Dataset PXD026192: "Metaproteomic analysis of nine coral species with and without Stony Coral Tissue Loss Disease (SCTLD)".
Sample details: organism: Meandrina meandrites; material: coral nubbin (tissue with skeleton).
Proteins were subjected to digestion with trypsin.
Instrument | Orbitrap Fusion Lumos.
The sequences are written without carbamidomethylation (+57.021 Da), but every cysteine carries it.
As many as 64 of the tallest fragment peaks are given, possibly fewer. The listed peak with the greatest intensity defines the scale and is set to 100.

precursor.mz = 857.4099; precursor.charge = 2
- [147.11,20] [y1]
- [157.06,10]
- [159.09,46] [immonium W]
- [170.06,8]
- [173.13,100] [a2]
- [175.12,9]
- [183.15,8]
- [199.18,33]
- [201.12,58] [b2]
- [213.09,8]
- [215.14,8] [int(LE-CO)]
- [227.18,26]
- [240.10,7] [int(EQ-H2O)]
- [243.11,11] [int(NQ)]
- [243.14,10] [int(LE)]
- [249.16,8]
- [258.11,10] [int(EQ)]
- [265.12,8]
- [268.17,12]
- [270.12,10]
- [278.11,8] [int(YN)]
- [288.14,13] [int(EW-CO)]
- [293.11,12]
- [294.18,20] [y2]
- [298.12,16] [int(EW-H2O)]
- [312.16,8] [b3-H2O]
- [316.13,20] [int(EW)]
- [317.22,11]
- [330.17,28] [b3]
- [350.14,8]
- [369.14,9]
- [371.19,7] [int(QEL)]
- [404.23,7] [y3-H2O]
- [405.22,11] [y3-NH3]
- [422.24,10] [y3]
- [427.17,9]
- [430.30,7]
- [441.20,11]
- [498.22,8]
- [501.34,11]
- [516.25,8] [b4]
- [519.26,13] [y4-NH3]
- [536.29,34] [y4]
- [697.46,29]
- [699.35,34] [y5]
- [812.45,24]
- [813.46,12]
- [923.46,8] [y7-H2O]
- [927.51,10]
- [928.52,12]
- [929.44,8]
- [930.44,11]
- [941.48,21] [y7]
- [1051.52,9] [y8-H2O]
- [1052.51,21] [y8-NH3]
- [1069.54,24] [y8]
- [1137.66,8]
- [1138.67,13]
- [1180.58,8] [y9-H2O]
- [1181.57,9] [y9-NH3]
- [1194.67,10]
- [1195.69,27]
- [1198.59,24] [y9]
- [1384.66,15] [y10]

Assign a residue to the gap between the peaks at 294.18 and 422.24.
Gap of 128.06 observed, consistent with residue mass 128.06 for glutamine (Q).

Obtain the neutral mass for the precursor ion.
1712.805 Da, calculated as (m/z − 1.00728) × 2.

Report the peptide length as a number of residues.
Its length is 13 residues.

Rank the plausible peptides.
1) SLEWEQELYNQFK | near certain, 99%

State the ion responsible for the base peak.
Peak m/z 173.13 -> a2: the first 2 residues (SL), charge 1+, minus CO.

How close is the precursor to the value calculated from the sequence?
The calculated m/z is 857.4096, so the error is +0.4 ppm.

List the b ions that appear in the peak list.
b2, b3 and b4.